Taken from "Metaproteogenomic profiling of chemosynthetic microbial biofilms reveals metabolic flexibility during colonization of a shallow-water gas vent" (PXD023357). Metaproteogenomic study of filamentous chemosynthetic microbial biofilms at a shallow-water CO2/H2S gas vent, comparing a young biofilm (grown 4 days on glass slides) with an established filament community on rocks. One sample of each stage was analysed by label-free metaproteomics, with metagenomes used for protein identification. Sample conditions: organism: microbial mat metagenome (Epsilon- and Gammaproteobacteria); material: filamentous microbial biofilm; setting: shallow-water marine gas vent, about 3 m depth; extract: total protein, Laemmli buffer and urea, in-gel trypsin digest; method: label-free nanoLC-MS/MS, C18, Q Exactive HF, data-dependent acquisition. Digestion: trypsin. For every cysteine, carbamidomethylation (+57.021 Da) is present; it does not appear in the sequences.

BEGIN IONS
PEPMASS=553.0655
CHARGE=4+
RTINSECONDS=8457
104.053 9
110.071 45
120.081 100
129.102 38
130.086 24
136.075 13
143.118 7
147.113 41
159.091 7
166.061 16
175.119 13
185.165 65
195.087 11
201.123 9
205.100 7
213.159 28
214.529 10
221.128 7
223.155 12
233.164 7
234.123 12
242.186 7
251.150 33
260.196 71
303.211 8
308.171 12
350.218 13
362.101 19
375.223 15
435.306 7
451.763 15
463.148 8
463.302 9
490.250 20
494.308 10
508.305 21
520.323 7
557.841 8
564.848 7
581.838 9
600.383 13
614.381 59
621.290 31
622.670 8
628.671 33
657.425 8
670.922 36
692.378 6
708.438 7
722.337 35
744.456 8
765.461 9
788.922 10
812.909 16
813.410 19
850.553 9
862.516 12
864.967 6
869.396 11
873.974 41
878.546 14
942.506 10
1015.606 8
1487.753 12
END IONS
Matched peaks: 147.11 is y1+ +K; 260.20 is y2+ +L; 375.22 is y3+ +D; 490.25 is y4+ +D; 621.29 is y5+ +M; 722.34 is y6+ +T; 788.92 is y13++; 873.97 is y15++ +GL; 942.51 is y16++ +H; 628.67 is y16+++; 213.16 is b2+ +LV; 463.30 is b4+ +IH; 520.32 is b5+ +G; 557.84 is b10++; 614.38 is b11++ +L; 670.92 is b12++ +I; 744.46 is b13++ +F; 129.10 is y1-H2O+; 130.09 is y1-NH3+; 242.19 is y2-H2O+; 864.97 is y15-H2O++; 185.17 is a2+; 435.31 is a4+; 195.09 is int. HG; 223.16 is int. IH-CO; 251.15 is int. IH; 308.17 is int. IHG; 350.22 is int. VIH; 362.10 is int. MDD; 463.15 is int. TMDD; 104.05 is immonium M; 110.07 is immonium H; 120.08 is immonium F
Top candidate: LVIHGLVERPLIFTMDDLK
Confidence: 0.99
Modifications: none
Explained intensity: 73%
Residues whose order the peaks leave open: L1-V2, V7-P10